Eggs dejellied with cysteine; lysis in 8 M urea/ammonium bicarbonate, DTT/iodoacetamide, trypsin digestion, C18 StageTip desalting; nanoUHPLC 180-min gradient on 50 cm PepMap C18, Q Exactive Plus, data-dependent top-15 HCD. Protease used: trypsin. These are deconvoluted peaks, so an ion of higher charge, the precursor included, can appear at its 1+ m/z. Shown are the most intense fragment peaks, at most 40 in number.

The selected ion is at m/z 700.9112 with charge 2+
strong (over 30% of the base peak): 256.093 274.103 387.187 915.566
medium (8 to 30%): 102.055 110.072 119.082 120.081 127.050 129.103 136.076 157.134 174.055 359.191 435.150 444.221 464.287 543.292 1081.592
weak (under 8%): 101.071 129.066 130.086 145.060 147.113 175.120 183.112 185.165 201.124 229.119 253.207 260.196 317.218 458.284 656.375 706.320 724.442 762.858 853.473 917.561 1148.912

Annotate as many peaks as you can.
101.071 immonium Q | 102.055 immonium E | 120.081 immonium F | 129.103 y(1)-H2O | 130.086 y(1)-NH3 | 145.060 b(1) | 147.113 y(1) | 256.093 b(2)-H2O | 260.196 y(2) | 274.103 b(2) | 359.191 a(3) | 387.187 b(3) | 444.221 PAFQ internal | 458.284 y(8)++ | 543.292 PAFQV internal | 656.375 PAFQVL internal | 915.566 y(8)

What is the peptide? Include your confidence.
* [+43.0058]-TELVPAFQVLLK	0.90

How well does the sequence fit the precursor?
Calculated m/z 700.9110 implies an error of +0.2 ppm.

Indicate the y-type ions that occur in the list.
y1, y2 and y8.

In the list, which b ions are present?
b1, b2 and b3.